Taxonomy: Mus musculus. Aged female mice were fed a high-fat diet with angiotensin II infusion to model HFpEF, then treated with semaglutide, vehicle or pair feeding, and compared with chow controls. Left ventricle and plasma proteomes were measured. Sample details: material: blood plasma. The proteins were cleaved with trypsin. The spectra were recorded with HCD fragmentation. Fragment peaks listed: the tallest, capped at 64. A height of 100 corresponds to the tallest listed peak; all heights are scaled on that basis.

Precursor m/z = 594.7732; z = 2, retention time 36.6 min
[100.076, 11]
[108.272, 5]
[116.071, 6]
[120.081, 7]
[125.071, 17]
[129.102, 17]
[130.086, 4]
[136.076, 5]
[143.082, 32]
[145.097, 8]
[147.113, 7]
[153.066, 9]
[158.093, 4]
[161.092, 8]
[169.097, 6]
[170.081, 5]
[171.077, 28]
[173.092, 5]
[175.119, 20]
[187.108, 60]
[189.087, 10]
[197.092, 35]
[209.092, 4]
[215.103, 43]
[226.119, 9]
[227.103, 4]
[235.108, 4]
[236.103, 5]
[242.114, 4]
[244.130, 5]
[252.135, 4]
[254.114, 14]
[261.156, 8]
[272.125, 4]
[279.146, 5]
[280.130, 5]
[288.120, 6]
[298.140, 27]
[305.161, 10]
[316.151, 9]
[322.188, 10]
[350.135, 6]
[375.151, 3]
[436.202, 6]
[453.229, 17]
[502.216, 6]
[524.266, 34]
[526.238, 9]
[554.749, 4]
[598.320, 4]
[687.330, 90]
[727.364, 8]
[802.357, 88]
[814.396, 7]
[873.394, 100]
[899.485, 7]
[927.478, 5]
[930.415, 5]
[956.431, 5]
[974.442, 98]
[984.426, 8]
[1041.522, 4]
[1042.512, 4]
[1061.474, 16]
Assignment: (+26)-TSTADYAMFR
Match confidence: strong, 85%
Modified residues: an acetaldehyde adduct on the N-terminus
Theoretical neutral mass: 1187.5281 Da
Mass error: +3.1 ppm
Bond coverage: 9 of 9
From protein: Fibrinogen gamma chain (Fgg, Q8VCM7)
Taxon: Mus musculus
Observed mass: 1187.532 Da
Order taken from the database: none
Peaks accounted for: 100.076 (a(1)), 120.081 (imm F), 136.076 (imm Y), 145.097 (TA-CO internal), 158.093 (y(1)-NH3), 161.092 (ST-CO internal), 171.077 (ST-H2O internal), 173.092 (TA internal), 175.119 (y(1)), 187.108 (a(2)), 189.087 (ST internal), 197.092 (b(2)-H2O), 215.103 (b(2)), 235.108 (YA internal), 288.120 (TAD internal), 298.140 (b(3)-H2O), 305.161 (y(2)-NH3), 316.151 (b(3)), 322.188 (y(2)), 350.135 (ADY internal), 375.151 (STAD internal), 436.202 (y(3)-NH3), 453.229 (y(3)), 502.216 (b(5)), 524.266 (y(4)), 687.330 (y(5)), 802.357 (y(6)), 873.394 (y(7)), 956.431 (y(8)-H2O), 974.442 (y(8)), 1061.474 (y(9))